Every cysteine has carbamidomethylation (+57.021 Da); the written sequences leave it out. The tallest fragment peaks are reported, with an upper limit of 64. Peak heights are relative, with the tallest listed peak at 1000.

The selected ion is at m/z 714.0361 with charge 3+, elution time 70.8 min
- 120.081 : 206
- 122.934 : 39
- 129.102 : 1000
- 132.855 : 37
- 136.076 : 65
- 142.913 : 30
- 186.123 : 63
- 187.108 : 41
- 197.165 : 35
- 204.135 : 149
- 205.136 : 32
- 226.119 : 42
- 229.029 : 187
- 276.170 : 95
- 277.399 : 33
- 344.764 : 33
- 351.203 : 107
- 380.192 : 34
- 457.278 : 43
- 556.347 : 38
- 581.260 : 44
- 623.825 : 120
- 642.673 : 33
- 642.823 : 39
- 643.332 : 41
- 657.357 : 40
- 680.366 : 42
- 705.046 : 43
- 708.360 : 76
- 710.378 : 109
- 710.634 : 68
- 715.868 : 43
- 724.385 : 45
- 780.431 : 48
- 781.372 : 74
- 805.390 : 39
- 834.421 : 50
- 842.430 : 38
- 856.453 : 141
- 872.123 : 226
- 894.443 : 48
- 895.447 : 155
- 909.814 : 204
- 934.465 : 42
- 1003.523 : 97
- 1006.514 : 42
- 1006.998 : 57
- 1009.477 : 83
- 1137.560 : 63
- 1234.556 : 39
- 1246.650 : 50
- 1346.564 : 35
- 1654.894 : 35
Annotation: {"120.081": "imm F", "186.123": "b2+", "187.108": "y2-NH3+", "204.135": "y2+", "276.170": "internal-FK", "351.203": "y3+", "457.278": "b5+", "556.347": "b6+", "581.260": "y5+", "623.825": "b12++", "642.823": "y11++", "680.366": "b13++", "708.360": "precursor-NH3+++", "710.378": "b8-NH3+", "780.431": "b15++", "781.372": "y7+", "842.430": "y15++", "856.453": "b9+", "894.443": "y8+", "895.447": "b17++", "1003.523": "b10+", "1006.514": "y19++", "1009.477": "y9+", "1137.560": "y10+", "1246.650": "b12+"}
Assignment: KGTAVVNGEFKDLSLDDFKG, probability 0.99
PTMs: none
Chemical formula: C95H150N24O32
Calculated monoisotopic mass: 2139.0848 Da
Mass error: +0.8 ppm
Intensity explained: 44%
Bonds covered: 12 of 19
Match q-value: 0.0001
Protein match: Thioredoxin-dependent peroxide reductase, mitochondrial (PRDX3, P30048)
Measured neutral mass: 2139.086 Da
Residues the ladder does not order: T3-V5, N7-E9, S14-L15, K19-G20

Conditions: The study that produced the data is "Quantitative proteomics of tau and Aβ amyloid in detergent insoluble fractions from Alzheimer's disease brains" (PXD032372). Sample: Homo sapiens. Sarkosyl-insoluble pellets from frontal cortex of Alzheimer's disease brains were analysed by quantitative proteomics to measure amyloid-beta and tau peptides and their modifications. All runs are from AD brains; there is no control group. 1% sarkosyl extraction of frontal cortex, 100,000g pellet, trypsin or Lys-N digestion, stable isotope labelled standards, label-free LC-MS/MS on Orbitrap. Sample details: material: frontal cortex; clinical group: Alzheimer's disease. The enzyme used for digestion was Lys-N. Fragmentation by HCD; spectra measured on Orbitrap Eclipse.